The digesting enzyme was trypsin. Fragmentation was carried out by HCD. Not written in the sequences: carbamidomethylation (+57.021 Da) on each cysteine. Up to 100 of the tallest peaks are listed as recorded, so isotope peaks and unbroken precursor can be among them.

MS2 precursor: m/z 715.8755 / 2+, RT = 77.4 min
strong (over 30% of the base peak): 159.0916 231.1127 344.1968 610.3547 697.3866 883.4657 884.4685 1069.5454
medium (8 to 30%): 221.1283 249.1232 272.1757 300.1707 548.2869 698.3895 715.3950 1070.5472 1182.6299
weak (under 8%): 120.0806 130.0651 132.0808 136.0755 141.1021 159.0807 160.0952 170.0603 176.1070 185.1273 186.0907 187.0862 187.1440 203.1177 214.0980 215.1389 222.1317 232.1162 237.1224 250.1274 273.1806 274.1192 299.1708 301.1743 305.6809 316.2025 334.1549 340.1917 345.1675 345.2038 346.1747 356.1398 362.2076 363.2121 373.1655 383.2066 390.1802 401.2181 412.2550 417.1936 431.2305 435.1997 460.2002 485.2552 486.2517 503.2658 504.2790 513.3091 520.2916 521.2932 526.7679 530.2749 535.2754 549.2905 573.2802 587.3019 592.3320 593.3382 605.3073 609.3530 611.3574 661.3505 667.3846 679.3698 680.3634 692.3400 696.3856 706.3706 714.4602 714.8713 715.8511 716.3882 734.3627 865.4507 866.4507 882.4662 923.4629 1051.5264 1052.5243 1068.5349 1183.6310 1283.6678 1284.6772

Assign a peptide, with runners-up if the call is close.
FTLWWSPTINR(+10.01) [confident]

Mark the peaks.
185.1273 [y1], 299.1708 [y2], 412.2550 [y3], 610.3547 [y5], 305.6809 [y5^2], 697.3866 [y6], 883.4657 [y7], 1069.5454 [y8], 535.2754 [y8^2], 1182.6299 [y9], 1283.6678 [y10], 249.1232 [b2], 362.2076 [b3], 548.2869 [b4], 734.3627 [b5], 679.3698 [y6-H2O], 680.3634 [y6-NH3], 340.1917 [y6-H2O^2], 865.4507 [y7-H2O], 1051.5264 [y8-H2O], 526.7679 [y8-NH3^2], 231.1127 [b2-H2O], 344.1968 [b3-H2O], 530.2749 [b4-H2O], 221.1283 [a2], 520.2916 [a4], 706.3706 [a5], 187.1440 [internal TL-CO], 215.1389 [internal TL], 272.1757 [internal LW-CO], 274.1192 [internal WS], 300.1707 [internal LW], 345.1675 [internal WW-CO], 373.1655 [internal WW], 383.2066 [internal TLW-H2O], 401.2181 [internal TLW], 460.2002 [internal WWS], 486.2517 [internal LWW], 573.2802 [internal LWWS], 587.3019 [internal TLWW], 120.0806 [F immonium], 159.0916 [W immonium], 160.0952 [W immonium+i], 222.1317 [a2+i], 232.1162 [b2-H2O+i], 250.1274 [b2+i], 273.1806 [internal LW-CO+i], 301.1743 [internal LW+i], 345.2038 [b3-H2O+i], 346.1747 [internal WW-CO+i], 363.2121 [b3+i], 521.2932 [a4+i], 549.2905 [b4+i], 611.3574 [y5+i], 698.3895 [y6+i], 866.4507 [y7-H2O+i], 884.4685 [y7+i], 1052.5243 [y8-H2O+i], 1070.5472 [y8+i], 1183.6310 [y9+i], 1284.6772 [y10+i]

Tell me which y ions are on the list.
y1, y2, y3, y5, y6, y7, y8, y9 and y10.